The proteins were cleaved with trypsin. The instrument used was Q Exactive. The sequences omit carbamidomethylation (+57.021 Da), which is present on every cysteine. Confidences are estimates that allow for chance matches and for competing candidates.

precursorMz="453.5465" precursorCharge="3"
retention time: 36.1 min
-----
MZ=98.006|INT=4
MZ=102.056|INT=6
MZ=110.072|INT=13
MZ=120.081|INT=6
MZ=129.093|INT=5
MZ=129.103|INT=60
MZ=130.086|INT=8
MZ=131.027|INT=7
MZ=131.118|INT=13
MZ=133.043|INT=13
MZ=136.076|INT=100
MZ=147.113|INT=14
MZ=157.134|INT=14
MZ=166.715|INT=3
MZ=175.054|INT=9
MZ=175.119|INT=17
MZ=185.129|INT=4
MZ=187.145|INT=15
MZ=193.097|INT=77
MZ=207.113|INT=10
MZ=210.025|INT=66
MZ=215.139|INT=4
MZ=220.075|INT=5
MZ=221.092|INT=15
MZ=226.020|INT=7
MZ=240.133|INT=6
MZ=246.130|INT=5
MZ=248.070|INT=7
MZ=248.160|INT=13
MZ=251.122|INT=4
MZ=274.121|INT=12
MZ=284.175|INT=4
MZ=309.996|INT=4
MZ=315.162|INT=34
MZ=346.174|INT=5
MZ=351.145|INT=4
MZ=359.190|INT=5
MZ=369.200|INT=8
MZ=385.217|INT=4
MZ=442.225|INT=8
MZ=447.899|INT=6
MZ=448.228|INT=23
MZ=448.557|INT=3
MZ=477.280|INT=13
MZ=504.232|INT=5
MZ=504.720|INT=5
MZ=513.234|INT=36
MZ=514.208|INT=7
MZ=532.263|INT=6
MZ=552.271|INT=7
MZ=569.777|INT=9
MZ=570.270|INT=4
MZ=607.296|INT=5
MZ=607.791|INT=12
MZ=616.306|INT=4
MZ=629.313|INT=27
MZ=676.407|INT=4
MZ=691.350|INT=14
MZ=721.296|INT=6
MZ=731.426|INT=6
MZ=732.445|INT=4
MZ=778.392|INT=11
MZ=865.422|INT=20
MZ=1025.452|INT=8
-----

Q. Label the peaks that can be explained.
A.
102.056 imm. E
129.103 y1-H2O
130.086 y1-NH3
133.043 imm. C(cam)
136.076 imm. Y
147.113 y1
193.097 a2
221.092 b2
248.160 y2
359.190 y3-H2O
504.232 y9-H2O²⁺
504.720 y9-NH3²⁺
513.234 y9²⁺
569.777 y10²⁺
691.350 y6
778.392 y7
865.422 y8
1025.452 y9

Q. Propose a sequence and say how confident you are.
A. GYICSSGEKETK - secure

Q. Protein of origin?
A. Uncharacterized protein LOC104215747 (LOC104215747, A0A1U7V714, Nicotiana sylvestris), residues 228 to 239 (other genes whose proteins hold it: 2).